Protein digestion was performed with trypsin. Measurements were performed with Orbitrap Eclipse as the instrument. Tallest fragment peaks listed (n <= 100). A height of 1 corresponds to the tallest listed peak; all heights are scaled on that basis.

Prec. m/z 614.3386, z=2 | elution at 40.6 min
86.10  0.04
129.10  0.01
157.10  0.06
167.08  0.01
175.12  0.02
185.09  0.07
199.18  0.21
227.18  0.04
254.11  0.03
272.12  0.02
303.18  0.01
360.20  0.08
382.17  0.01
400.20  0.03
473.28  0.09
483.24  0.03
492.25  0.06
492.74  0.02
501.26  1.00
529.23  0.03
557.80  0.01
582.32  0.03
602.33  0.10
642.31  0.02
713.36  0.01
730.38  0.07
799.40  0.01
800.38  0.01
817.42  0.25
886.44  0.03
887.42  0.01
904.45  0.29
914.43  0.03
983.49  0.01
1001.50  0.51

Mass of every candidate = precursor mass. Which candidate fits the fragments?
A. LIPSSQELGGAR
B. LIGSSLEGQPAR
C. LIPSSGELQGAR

Final answer: A, LIPSSQELGGAR.

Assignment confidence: very high
Identified fragments: imm. L/I = 86.10 | PS-CO internal = 157.10 | PS-H2O internal = 167.08 | y1 = 175.12 | PS internal = 185.09 | a2 = 199.18 | b2 = 227.18 | PSS-H2O internal = 254.11 | PSS internal = 272.12 | y3 = 303.18 | y4 = 360.20 | y5 = 473.28 | y10-H2O++ = 492.25 | y10-NH3++ = 492.74 | y10++ = 501.26 | PSSQE internal = 529.23 | y11++ = 557.80 | y6 = 602.33 | PSSQEL internal = 642.31 | y7-NH3 = 713.36 | y7 = 730.38 | y8-H2O = 799.40 | y8-NH3 = 800.38 | y8 = 817.42 | y9-H2O = 886.44 | y9-NH3 = 887.42 | y9 = 904.45 | y10-H2O = 983.49 | y10 = 1001.50